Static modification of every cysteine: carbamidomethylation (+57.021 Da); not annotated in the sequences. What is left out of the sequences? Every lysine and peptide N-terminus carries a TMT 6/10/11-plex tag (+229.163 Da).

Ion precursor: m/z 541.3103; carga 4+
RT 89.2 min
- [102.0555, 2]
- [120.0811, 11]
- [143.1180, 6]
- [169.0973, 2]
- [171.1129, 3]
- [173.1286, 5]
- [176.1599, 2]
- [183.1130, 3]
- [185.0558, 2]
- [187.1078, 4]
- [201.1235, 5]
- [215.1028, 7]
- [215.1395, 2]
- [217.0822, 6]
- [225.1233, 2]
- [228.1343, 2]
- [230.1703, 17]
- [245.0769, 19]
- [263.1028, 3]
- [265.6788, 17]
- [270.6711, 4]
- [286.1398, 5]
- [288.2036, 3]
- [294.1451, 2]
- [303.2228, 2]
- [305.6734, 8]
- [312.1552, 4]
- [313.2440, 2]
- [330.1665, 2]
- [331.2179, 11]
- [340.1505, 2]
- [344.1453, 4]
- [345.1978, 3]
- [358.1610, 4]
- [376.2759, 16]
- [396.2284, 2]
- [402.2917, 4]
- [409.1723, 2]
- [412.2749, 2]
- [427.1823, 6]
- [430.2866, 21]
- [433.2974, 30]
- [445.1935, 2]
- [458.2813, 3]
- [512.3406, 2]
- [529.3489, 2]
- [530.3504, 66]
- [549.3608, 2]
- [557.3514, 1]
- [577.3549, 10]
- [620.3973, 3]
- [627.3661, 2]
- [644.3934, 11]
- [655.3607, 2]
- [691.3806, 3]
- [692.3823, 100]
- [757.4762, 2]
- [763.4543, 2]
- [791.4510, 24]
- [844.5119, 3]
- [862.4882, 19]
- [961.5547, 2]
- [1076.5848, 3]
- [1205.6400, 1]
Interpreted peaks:
| m/z | ion |
|---|---|
| 102.06 | immonium E |
| 120.08 | immonium F |
| 143.12 | int. VA-CO |
| 171.11 | int. VA |
| 173.13 | int. LS-CO |
| 183.11 | int. LS-H2O |
| 187.11 | int. DV-CO |
| 201.12 | int. LS |
| 215.10 | int. DV |
| 217.08 | int. DE-CO |
| 228.13 | int. LN |
| 230.17 | cleaved tag |
| 245.08 | int. DE |
| 263.10 | int. FD |
| 265.68 | y(3) 2+ |
| 286.14 | int. DVA |
| 303.22 | a(1) |
| 312.16 | int. ELS-H2O |
| 330.17 | int. ELS |
| 331.22 | b(1) |
| 340.15 | int. DEL-H2O |
| 344.15 | int. VDE |
| 358.16 | int. DEL |
| 376.28 | y(1) |
| 402.29 | a(2) |
| 412.27 | b(2)-H2O |
| 430.29 | b(2) |
| 433.30 | y(2) |
| 445.19 | int. DELS |
| 512.34 | y(3)-H2O |
| 530.35 | y(3) |
| 549.36 | a(3) |
| 577.35 | b(3) |
| 627.37 | y(4)-NH3 |
| 644.39 | y(4) |
| 692.38 | b(4) |
| 757.48 | y(5) |
| 763.45 | a(5) |
| 791.45 | b(5) |
| 844.51 | y(6) |
| 862.49 | b(6) |
| 961.55 | b(7) |
| 1076.58 | b(8) |
Match: TVFDVAVDELSLNPGK
Probability: 99%
Not ruled out: nothing close
PTMs: only the fixed ones | Formula: C92[13C]8H162N20[15N]2O30 | Precursor error: +3.9 ppm | Matched intensity: 89% | Backbone bonds with an ion: 14 of 15 | Taxon: Mus musculus | Neutral mass: 2161.212 Da

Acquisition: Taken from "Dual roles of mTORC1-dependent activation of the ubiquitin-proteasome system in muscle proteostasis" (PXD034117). This sample is of Mus musculus origin. Sample conditions: material: skeletal muscle. Digestion of the proteins employed trypsin. Instrument used: Q Exactive HF.